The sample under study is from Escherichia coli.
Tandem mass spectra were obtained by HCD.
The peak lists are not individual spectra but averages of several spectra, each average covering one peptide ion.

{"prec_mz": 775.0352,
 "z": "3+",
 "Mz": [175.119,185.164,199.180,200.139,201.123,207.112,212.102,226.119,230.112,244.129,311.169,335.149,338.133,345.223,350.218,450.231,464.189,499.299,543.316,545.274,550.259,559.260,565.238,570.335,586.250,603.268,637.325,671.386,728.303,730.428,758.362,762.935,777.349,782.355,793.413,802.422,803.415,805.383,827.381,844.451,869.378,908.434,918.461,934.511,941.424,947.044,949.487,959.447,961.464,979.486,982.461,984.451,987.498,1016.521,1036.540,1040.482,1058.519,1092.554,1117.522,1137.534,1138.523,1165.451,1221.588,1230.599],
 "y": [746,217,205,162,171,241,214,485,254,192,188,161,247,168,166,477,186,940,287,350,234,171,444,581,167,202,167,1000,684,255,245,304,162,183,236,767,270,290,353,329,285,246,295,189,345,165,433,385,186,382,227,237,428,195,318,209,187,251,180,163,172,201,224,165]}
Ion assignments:
ion	m/z
y_1+	175.12
b_3+	338.13
y_4+	499.30
y_5+	570.34
b_5+	586.25
int PEFTQ	603.27
y_6+	671.39
y_14++	805.38
b_7+	827.38
Possible sequences:
1) Q[Gln->pyro-Glu]PEFTQIDVETSFM[Oxidation]TAPQVR: 0.60
2) Q[Gln->pyro-Glu]P[Oxidation]EFTQIDVETSFMTAPQVR: 0.30
Source protein: Aspartate--tRNA ligase (aspS, P21889)